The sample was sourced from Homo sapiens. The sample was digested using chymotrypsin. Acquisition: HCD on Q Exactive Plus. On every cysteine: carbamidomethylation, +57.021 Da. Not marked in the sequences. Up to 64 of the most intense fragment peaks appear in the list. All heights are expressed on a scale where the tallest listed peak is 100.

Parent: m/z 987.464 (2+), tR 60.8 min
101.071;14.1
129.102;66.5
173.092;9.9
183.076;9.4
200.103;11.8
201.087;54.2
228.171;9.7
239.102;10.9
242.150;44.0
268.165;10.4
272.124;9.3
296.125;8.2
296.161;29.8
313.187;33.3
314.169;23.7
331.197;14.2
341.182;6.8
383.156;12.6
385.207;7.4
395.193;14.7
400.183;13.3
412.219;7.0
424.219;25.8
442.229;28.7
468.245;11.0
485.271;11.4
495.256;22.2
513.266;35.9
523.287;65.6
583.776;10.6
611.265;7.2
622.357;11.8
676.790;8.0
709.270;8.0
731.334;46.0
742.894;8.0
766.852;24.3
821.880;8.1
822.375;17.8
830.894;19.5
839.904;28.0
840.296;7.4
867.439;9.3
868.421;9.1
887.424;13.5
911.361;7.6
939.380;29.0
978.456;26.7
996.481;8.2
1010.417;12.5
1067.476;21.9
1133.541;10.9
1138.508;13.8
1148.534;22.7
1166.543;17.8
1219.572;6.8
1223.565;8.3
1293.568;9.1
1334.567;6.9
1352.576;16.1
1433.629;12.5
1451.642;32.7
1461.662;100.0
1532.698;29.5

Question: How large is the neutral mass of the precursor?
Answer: Subtract 1.00728 from the m/z and multiply the result by 2: 1972.913 Da.

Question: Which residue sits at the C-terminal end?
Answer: Y, tyrosine.

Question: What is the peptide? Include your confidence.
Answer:
1. EALQAPACHENMVKVGGY	99%

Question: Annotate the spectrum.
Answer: 101.071 imm. Q | 173.092 a2 | 183.076 b2-H2O | 200.103 int(QA) | 201.087 b2 | 228.171 int(VK) | 239.102 y2 | 242.150 int(LQ) | 296.125 y3 | 296.161 b3-H2O | 313.187 int(ALQ) | 314.169 b3 | 395.193 y4 | 424.219 b4-H2O | 442.229 b4 | 485.271 a5 | 495.256 b5-H2O | 513.266 b5 | 523.287 y5 | 611.265 b11²⁺ | 622.357 y6 | 676.790 b12²⁺ | 709.270 int(PACHEN) | 731.334 y13²⁺ | 766.852 y14²⁺ | 821.880 y15-H2O²⁺ | 822.375 y15-NH3²⁺ | 839.904 b15²⁺ | 867.439 y8 | 868.421 b16²⁺ | 887.424 y16²⁺ | 996.481 y9 | 1133.541 y10 | 1293.568 y11 | 1334.567 b12-H2O | 1352.576 b12 | 1433.629 b13-H2O | 1451.642 b13 | 1461.662 y13 | 1532.698 y14

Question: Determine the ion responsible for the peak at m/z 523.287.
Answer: You are looking at y5 at m/z 523.287, which corresponds to the last 5 residues (KVGGY), charge 1+.

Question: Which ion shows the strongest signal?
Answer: The peak at m/z 1461.662 is the ion y13, which here means the last 13 residues (PACHENMVKVGGY), charge 1+.